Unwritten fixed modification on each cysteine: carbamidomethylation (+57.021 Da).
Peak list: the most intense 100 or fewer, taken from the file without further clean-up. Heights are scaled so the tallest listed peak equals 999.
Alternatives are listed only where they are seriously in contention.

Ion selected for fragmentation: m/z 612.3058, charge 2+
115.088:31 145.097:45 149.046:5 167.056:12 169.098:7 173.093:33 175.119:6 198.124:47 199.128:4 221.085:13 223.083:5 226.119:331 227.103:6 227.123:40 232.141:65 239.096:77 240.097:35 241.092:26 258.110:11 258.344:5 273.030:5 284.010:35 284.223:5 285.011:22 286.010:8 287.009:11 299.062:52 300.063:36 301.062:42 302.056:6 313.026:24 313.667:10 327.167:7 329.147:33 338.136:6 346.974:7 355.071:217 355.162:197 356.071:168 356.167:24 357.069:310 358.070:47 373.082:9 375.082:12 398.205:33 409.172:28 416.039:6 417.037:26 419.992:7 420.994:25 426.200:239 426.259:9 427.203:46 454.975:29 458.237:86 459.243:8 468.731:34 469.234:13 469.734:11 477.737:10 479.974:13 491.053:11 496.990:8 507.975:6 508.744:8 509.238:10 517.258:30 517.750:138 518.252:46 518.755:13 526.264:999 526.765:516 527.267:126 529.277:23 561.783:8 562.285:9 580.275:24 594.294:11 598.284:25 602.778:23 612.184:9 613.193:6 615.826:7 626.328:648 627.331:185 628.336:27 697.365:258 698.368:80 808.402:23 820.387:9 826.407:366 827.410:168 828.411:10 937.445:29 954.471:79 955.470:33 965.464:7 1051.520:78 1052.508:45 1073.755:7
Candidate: TAPQEAPAPEGR
Certainty: 0.99
Molecular formula: C51H82N16O19 | Calculated mass: 1222.5942 Da | Matched intensity: 78% | Backbone bonds with an ion: 10 of 11 | Source protein: Zinc finger protein 428 (ZNF428, Q96B54) | Organism: Homo sapiens | Order taken from the database: P9-E10
Ions assigned: {"145.097": "a2", "169.098": "int(AP)", "173.093": "b2", "175.119": "y1", "198.124": "int(PQ-CO)", "199.128": "int(PQ-CO) isotope", "226.119": "int(PQ)", "227.103": "int(PE)", "227.123": "int(PQ) isotope", "232.141": "y2", "240.097": "int(QE-H2O)", "258.110": "int(QE)", "313.667": "y6^2+", "329.147": "int(QEA)", "355.162": "int(PQE)", "356.167": "int(PQE) isotope", "398.205": "b4", "426.200": "int(APQE)", "427.203": "int(APQE) isotope", "458.237": "y4", "459.243": "y4 isotope", "468.731": "y9-H2O^2+", "469.234": "y9-H2O^2+ isotope", "469.734": "y9-H2O^2+ 2nd isotope", "477.737": "y9^2+", "509.238": "b5-H2O", "517.258": "y10-H2O^2+", "517.750": "y10-NH3^2+", "518.252": "y10-NH3^2+ isotope", "518.755": "y10-NH3^2+ 2nd isotope", "526.264": "y10^2+", "526.765": "y10^2+ isotope", "527.267": "y10^2+ 2nd isotope", "529.277": "y5", "561.783": "y11^2+", "562.285": "y11^2+ isotope", "580.275": "b6-H2O", "594.294": "int(PQEAPA)", "598.284": "b6", "626.328": "y6", "627.331": "y6 isotope", "628.336": "y6 2nd isotope", "697.365": "y7", "698.368": "y7 isotope", "808.402": "y8-H2O", "826.407": "y8", "827.410": "y8 isotope", "828.411": "y8 2nd isotope", "937.445": "y9-NH3", "954.471": "y9", "955.470": "y9 isotope", "1051.520": "y10"}

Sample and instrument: The analysed material came from Homo sapiens. The technique used to fragment the peptides was HCD.